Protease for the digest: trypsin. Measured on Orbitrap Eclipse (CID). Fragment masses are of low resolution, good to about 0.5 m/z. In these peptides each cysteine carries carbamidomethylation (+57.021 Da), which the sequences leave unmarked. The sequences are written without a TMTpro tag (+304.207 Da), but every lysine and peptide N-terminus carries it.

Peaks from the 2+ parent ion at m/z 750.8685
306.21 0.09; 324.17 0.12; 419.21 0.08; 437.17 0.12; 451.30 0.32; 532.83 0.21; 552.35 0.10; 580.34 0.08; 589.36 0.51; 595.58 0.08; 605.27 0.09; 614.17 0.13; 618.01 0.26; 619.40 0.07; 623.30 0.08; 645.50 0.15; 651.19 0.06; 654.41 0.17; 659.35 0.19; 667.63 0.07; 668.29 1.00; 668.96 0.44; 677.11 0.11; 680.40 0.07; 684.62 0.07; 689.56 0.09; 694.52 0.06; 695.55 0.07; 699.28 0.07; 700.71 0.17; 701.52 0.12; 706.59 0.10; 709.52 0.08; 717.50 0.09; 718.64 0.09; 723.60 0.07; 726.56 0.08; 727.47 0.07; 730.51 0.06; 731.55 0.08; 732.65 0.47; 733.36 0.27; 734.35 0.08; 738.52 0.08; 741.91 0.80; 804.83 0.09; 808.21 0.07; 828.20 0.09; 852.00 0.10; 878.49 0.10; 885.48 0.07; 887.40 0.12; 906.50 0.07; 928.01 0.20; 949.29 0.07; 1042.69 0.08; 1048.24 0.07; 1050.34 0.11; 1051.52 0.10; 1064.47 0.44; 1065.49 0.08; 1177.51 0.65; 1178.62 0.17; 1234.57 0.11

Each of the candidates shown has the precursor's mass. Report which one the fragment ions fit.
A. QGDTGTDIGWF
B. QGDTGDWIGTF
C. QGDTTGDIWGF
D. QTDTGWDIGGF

B: QGDTGDWIGTF. b and y ions matched in the spectrum: 3 for A, 10 for B, 3 for C and 2 for D.

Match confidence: confident, 99%
Labelled peaks: prec-H2O²⁺ at 741.91, b8 at 1177.51, b7 at 1064.47, b8+i at 1178.62, y3 at 324.17, y4 at 437.17, b9 at 1234.57, y3-H2O at 306.21, b3 at 605.27, y5 at 623.30, b7+i at 1065.49, y4-H2O at 419.21